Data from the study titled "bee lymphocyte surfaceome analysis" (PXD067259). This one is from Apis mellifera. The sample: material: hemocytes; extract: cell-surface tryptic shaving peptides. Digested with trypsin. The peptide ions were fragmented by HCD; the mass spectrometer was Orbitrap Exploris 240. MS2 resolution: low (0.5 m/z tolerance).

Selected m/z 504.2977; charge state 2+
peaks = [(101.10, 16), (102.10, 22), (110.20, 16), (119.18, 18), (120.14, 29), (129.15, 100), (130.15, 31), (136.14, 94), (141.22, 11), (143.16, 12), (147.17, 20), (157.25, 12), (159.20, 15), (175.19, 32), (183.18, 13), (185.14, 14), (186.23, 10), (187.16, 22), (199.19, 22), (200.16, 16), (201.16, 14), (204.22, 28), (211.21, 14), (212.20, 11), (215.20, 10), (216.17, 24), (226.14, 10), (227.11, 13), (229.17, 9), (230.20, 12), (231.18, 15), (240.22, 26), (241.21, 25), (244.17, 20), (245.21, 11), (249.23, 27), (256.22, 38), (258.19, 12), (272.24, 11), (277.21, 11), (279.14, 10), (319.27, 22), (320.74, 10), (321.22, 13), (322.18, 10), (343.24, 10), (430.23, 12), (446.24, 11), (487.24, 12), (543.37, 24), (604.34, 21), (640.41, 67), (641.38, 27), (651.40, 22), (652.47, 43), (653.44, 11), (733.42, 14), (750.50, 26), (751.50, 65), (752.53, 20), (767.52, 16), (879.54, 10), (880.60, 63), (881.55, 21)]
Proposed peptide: KEVSLLYR [almost certain, 99%]
Mods: none | Calculated monoisotopic mass: 1006.5811 Da | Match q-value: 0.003 | Protein match: Hexamerin 110 (Hex110, A0A7M6UMR7) | Protein positions: 102-109 | Species: Apis mellifera | Residues whose order the peaks leave open: S4-Y7
Ions assigned: y1 at 175.19, y5 at 651.40, y6 at 750.50, y7 at 879.54, b2 at 258.19, y2-17 at 321.22, b2-18 at 240.22, b6-18 at 652.47, a1 at 101.10, a2 at 230.20, imm. Y at 136.14